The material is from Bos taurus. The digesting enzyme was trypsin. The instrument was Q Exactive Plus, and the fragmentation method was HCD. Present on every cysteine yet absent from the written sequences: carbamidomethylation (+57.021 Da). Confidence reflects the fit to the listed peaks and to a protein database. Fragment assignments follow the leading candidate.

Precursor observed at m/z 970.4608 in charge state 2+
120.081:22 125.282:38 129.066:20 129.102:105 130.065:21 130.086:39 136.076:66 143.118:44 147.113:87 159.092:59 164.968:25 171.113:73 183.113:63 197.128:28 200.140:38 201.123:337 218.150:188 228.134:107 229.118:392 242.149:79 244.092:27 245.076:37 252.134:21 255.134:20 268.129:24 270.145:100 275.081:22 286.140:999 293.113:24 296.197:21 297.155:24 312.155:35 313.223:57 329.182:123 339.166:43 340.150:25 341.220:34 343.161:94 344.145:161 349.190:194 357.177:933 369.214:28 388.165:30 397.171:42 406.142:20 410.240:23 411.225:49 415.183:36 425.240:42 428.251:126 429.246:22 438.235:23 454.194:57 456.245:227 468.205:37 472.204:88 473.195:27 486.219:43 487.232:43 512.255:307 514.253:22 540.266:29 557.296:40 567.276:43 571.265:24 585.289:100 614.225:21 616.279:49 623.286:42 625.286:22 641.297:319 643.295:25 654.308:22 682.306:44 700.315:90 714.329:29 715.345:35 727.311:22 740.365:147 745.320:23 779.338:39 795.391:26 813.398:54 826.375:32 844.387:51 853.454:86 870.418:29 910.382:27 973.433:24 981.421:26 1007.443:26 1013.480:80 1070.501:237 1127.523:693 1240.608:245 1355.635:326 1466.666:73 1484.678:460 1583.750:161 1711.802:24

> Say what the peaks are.
m/z 147.113: y1+
m/z 218.150: y2+
m/z 349.190: y3+
m/z 512.255: y4+
m/z 641.297: y5+
m/z 740.365: y6+
m/z 853.454: y7+
m/z 1013.480: y8+
m/z 1070.501: y9+
m/z 1127.523: y10+
m/z 1240.608: y11+
m/z 1355.635: y12+
m/z 1484.678: y13+
m/z 1583.750: y14+
m/z 1711.802: y16+
m/z 229.118: b2+
m/z 286.140: b3+
m/z 357.177: b4+
m/z 456.245: b5+
m/z 585.289: b6+
m/z 700.315: b7+
m/z 813.398: b8+
m/z 870.418: b9+
m/z 129.102: y1-H2O+
m/z 130.086: y1-NH3+
m/z 200.140: y2-H2O+
m/z 623.286: y5-H2O+
m/z 1466.666: y13-H2O+
m/z 268.129: b3-H2O+
m/z 339.166: b4-H2O+
m/z 438.235: b5-H2O+
m/z 567.276: b6-H2O+
m/z 682.306: b7-H2O+
m/z 795.391: b8-H2O+
m/z 201.123: a2+
m/z 329.182: a4+
m/z 428.251: a5+
m/z 557.296: a6+
m/z 129.066: internal GA
m/z 143.118: internal LG-CO
m/z 171.113: internal LG
m/z 228.134: internal GAV
m/z 242.149: internal LGA
m/z 245.076: internal ED
m/z 275.081: internal GGC
m/z 293.113: internal EY
m/z 341.220: internal LGAV
m/z 343.161: internal DLGG
m/z 344.145: internal VED
m/z 388.165: internal LGGC
m/z 415.183: internal AVED
m/z 136.076: immonium Y

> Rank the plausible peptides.
DLGAVEDLGGCLVEYMAK
Match confidence: almost certain

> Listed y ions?
y1, y2, y3, y4, y5, y6, y7, y8, y9, y10, y11, y12, y13, y14 and y16.

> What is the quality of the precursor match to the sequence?
Calculated m/z 970.4606 implies an error of +0.2 ppm.